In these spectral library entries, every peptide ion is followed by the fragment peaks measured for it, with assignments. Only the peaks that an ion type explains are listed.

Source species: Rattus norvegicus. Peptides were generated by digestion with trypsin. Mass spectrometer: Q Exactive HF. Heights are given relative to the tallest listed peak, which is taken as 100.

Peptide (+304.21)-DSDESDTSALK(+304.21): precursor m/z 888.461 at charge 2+
305.21 5 whole tag
420.24 9 b1
451.32 19 y1
564.40 9 y2
622.30 11 b3
635.44 6 y3
722.47 6 y4
751.34 6 b4
823.52 13 y5
838.37 2 b5
938.55 3 y6
953.40 18 b6
1025.58 4 y7
1054.45 5 b7
1123.47 4 b8-18
1141.48 7 b8
1154.62 6 y8
1184.53 2 a9
1194.51 4 b9-18
1212.52 11 b9
1325.60 10 b10
1356.68 6 y10
1775.91 100 p
Certainty: 99%